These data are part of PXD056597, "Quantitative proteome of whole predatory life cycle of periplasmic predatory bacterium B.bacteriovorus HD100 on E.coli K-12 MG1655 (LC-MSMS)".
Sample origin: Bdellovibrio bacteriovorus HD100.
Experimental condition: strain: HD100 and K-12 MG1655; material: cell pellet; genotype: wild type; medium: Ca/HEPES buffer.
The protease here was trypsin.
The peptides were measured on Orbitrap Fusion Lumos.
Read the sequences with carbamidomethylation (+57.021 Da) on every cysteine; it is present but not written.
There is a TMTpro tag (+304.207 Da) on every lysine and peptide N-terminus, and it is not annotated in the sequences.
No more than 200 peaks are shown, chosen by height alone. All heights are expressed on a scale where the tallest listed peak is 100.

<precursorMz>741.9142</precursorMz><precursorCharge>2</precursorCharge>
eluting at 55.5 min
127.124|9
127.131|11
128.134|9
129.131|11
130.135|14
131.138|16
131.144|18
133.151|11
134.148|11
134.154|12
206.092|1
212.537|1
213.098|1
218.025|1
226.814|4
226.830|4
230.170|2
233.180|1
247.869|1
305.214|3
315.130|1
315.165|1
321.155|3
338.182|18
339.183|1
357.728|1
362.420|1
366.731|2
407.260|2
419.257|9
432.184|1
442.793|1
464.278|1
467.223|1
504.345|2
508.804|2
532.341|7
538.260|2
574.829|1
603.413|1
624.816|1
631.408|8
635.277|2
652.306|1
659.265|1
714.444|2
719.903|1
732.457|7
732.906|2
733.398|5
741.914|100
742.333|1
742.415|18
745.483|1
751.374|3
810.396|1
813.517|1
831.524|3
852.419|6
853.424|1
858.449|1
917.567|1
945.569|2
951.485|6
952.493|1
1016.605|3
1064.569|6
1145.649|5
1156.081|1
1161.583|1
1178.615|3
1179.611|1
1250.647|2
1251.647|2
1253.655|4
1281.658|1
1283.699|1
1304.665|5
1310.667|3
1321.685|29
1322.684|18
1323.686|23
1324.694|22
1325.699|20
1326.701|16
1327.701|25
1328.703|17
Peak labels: 127.124 reporter ion, 127.131 reporter ion, 128.134 reporter ion, 129.131 reporter ion, 130.135 reporter ion, 131.138 reporter ion, 131.144 reporter ion, 133.151 reporter ion, 134.148 reporter ion, 134.154 reporter ion, 305.214 whole tag, 315.130 int. NAE, 315.165 int. TVN, 321.155 y2-NH3, 338.182 y2, 339.183 y2 isotope, 419.257 b1, 467.223 y3, 504.345 a2, 532.341 b2, 538.260 y4, 603.413 a3, 631.408 b3, 635.277 y5-NH3, 652.306 y5, 714.444 b4-H2O, 732.457 b4, 732.906 parent-H2O^2+, 733.398 parent-NH3^2+, 741.914 parent^2+, 742.415 parent^2+ isotope, 751.374 y6, 813.517 b5-H2O, 831.524 b5, 852.419 y7, 853.424 y7 isotope, 917.567 a6, 945.569 b6, 951.485 y8, 952.493 y8 isotope, 1016.605 b7, 1064.569 y9, 1145.649 b8
ID: NLVTVNAEYR - 0.99
Modifications: only the fixed ones; Molecular formula: C59[13C]7H108N16[15N]2O20; Calculated monoisotopic mass: 1481.8163 Da; Error: -1.6 ppm; Taxon: Bdellovibrio bacteriovorus; Neutral mass: 1481.814 Da; Order taken from the database: Y9-R10